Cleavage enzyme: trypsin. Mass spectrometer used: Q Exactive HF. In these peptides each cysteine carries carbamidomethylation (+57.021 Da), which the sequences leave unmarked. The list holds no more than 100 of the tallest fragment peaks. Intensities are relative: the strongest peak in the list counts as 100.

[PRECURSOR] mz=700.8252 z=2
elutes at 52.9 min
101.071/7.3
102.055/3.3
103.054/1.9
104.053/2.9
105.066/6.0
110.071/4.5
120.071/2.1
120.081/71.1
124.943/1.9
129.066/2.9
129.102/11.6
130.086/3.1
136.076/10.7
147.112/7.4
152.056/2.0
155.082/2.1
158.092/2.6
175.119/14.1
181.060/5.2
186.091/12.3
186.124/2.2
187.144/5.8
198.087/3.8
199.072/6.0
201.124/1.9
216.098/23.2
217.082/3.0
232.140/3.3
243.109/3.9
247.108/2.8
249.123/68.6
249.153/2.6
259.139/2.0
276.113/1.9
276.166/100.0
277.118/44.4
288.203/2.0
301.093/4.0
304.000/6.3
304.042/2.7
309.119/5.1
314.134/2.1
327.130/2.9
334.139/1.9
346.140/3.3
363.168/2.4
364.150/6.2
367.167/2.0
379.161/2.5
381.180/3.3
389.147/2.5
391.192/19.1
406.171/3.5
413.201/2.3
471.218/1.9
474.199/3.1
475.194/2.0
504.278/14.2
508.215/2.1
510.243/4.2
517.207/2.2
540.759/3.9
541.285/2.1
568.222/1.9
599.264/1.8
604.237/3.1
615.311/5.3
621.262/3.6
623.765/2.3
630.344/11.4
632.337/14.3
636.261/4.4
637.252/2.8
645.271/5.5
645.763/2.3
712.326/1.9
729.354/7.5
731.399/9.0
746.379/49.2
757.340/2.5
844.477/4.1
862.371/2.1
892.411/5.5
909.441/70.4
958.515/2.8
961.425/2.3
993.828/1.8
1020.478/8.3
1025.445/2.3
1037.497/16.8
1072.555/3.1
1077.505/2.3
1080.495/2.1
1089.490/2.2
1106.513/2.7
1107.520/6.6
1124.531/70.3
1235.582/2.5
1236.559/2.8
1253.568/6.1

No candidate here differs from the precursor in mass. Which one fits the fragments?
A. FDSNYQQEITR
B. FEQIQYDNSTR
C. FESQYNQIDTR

The answer is C, FESQYNQIDTR. Matched ions (b and y): 3 for A, 5 for B and 12 for C.

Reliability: 99%
Matched peaks:
m/z 101.071: immonium Q
m/z 102.055: immonium E
m/z 120.081: immonium F
m/z 136.076: immonium Y
m/z 158.092: y1-NH3
m/z 175.119: y1
m/z 198.087: internal SQ-H2O
m/z 199.072: internal ES-H2O
m/z 216.098: internal SQ
m/z 217.082: internal ES
m/z 243.109: internal NQ
m/z 249.123: a2
m/z 259.139: y2-NH3
m/z 276.166: y2
m/z 277.118: b2
m/z 346.140: b3-H2O
m/z 364.150: b3
m/z 379.161: internal SQY
m/z 391.192: y3
m/z 406.171: internal QYN
m/z 471.218: internal NQID
m/z 474.199: b4-H2O
m/z 504.278: y4
m/z 510.243: y8-H2O^2
m/z 615.311: y5-NH3
m/z 632.337: y5
m/z 729.354: y6-NH3
m/z 746.379: y6
m/z 892.411: y7-NH3
m/z 909.441: y7
m/z 1020.478: y8-NH3
m/z 1037.497: y8
m/z 1106.513: y9-H2O
m/z 1124.531: y9
m/z 1236.559: y10-NH3
m/z 1253.568: y10
Probable second peptide in the scan: LSQNNLTPSEVAK, charge 2, m/z 700.87; its peaks: y1 147.112, b2 201.124, y6 630.344, y8 844.477, y9 958.515, y10 1072.555